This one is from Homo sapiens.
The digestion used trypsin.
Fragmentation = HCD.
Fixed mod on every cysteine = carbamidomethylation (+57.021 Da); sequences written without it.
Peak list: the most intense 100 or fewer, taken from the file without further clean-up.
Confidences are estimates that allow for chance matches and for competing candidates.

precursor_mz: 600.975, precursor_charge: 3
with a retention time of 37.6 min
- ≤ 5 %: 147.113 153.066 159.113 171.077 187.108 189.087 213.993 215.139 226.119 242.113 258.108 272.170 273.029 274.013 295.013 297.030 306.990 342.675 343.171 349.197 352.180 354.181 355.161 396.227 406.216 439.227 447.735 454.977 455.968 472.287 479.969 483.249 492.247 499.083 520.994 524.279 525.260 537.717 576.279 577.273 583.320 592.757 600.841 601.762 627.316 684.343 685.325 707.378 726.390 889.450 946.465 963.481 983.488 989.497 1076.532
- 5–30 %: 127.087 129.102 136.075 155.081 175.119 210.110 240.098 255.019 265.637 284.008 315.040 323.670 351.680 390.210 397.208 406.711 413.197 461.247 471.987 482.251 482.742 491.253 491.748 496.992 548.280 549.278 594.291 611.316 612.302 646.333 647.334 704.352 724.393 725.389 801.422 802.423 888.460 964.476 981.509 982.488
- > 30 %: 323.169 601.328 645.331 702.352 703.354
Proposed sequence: IGPQ(+0.98)QSISTSVGPSASQR (prob. 55%); else IGPQQSISTSVGPSASQR via the M+1 peak (prob. 30%); else IGPQQ(+0.98)SISTSVGPSASQR (prob. 15%)
Source protein: Ras-related protein Rab-2B (RAB2B, Q8WUD1); Neutral mass: 1799.903 Da
Fragment matches (top candidate):
- 175.119: y1
- 390.210: y3
- 461.247: y4
- 548.280: y5
- 645.331: y6
- 323.169: y6 2+
- 702.352: y7
- 351.680: y7 2+
- 801.422: y8
- 888.460: y9
- 989.497: y10
- 1076.532: y11
- 397.208: b4
- 612.302: b6
- 725.389: b7
- 265.637: y5-H2O 2+
- 627.316: y6-H2O
- 684.343: y7-H2O
- 685.325: y7-NH3
- 342.675: y7-H2O 2+
- 594.291: b6-H2O
- 707.378: b7-H2O
- 982.488: b10-H2O
- 127.087: internal GP-CO
- 155.081: internal GP
- 159.113: internal SV-CO
- 171.077: internal ST-H2O
- 187.108: internal SV
- 189.087: internal ST
- 242.113: internal GPS
- 258.108: internal Q(+0.98)Q
- 355.161: internal PQ(+0.98)Q
- 323.670: y6 2+ isotope
- 352.180: y7 2+ isotope
- 646.333: y6 isotope
- 647.334: y6 2nd isotope
- 703.354: y7 isotope
- 704.352: y7 2nd isotope
- 726.390: b7 isotope
- 802.423: y8 isotope
- 983.488: b10-H2O isotope